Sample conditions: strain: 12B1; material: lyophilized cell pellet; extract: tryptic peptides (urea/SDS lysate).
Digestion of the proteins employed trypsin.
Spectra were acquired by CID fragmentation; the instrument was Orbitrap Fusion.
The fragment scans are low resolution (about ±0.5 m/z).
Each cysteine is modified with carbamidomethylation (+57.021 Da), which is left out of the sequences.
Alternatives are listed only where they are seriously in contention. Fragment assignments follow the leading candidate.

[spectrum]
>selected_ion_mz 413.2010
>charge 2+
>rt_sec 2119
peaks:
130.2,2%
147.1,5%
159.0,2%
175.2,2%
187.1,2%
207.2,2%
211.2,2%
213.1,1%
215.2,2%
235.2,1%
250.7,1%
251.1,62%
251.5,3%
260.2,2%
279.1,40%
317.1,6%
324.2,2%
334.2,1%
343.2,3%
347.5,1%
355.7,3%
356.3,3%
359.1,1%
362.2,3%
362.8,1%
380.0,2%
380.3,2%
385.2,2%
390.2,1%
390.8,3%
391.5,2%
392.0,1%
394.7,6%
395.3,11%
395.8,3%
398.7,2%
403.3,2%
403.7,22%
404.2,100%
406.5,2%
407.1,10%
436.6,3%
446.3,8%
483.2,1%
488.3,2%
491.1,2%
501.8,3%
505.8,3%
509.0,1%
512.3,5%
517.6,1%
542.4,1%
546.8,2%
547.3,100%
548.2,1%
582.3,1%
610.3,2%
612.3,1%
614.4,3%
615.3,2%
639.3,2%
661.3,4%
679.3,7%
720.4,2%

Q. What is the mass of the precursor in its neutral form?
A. Using (m/z − 1.00728) × 2, the mass is 824.387 Da.

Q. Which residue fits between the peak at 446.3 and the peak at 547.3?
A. The interval measures 101.0 and matches threonine (T), residue mass 101.0.

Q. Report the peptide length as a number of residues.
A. Residue count: 7.

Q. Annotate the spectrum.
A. 147.1: y1, 251.1: a2, 279.1: b2, 317.1: y3, 362.2: b3-H2O, 404.2: p-H2O++, 446.3: y4, 547.3: y5, 661.3: b6-H2O, 679.3: b6

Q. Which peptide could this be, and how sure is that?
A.
1) DYTEGIK	0.99

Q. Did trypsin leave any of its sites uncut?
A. Count: 0.

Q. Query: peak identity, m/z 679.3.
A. The ion observed at m/z 679.3 is b6. It represents the first 6 residues (DYTEGI), charge 1+.

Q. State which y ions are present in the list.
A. y1, y3, y4 and y5.

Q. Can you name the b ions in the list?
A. b2 and b6.